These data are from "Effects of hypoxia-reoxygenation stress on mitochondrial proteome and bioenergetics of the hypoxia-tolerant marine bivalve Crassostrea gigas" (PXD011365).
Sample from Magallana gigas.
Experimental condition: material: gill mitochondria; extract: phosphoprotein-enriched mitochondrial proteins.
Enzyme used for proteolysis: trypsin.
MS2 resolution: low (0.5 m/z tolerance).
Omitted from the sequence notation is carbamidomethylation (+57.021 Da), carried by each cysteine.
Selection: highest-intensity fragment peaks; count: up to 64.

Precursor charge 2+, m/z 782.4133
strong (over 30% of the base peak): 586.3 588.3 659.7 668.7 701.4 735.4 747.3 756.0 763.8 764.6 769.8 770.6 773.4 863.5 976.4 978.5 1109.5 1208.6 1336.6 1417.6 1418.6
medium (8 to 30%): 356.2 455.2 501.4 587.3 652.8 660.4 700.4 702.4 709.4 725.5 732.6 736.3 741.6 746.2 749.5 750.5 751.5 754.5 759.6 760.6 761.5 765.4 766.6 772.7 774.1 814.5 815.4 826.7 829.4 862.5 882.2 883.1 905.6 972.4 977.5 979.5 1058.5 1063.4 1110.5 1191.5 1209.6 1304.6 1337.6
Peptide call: VQQVMDQFSQLIK
Conf.: 0.99
Formula: C69H114N18O21S | Calculated monoisotopic mass: 1562.8127 Da | Precursor mass error: -0.4 ppm | Explained intensity: 53% | Residues the ladder does not order: V1-Q2
Fragment annotation:
501.4 → y4
588.3 → y5
735.4 → y6
863.5 → y7
978.5 → y8
1109.5 → y9
1208.6 → y10
1336.6 → y11
668.7 → y11^2
455.2 → b4
586.3 → b5
701.4 → b6
829.4 → b7
976.4 → b8
1063.4 → b9
1191.5 → b10
1304.6 → b11
1417.6 → b12
356.2 → b3 or y3-NH3
773.4 → p-H2O^2
587.3 → b5 M+1
702.4 → b6 M+1
736.3 → y6 M+1
979.5 → y8 M+1
1110.5 → y9 M+1
1209.6 → y10 M+1
1337.6 → y11 M+1
1418.6 → b12 M+1